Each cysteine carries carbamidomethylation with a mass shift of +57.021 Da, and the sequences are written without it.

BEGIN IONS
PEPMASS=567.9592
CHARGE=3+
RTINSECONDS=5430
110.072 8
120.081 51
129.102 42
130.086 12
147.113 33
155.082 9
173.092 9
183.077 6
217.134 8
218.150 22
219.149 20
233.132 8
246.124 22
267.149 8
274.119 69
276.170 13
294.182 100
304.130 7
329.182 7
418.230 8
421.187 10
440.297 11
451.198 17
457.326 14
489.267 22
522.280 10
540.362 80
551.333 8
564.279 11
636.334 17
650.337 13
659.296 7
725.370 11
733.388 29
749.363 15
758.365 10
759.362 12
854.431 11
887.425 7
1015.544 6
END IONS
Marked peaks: 147.11 is y1+; 451.20 is y4+; 564.28 is y5+; 749.36 is y7+; 522.28 is b4+; 650.34 is b5+; 854.43 is b7+; 129.10 is y1-H2O+; 130.09 is y1-NH3+; 329.18 is internal AISG; 110.07 is Imm-H; 120.08 is Imm-F
Proposed sequence: RHEVQFGVNAISGCK (confidence 90%)
Modifications: only the fixed ones; Theoretical neutral mass: 1700.8417 Da; Error: +8.3 ppm; Share of listed intensity explained: 29%; Bond coverage: 7 of 14; From protein: Tectonic-3 (TCTN3, Q6NUS6); Neutral mass: 1700.856 Da

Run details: The sample originates from Homo sapiens. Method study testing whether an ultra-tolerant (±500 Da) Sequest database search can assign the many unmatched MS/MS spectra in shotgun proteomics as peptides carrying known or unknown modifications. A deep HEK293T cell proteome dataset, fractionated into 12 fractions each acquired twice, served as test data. Sample conditions: strain: HEK293T; material: cells; method: Q Exactive, data-dependent MS/MS. The protease used was trypsin. The method of fragmentation was HCD.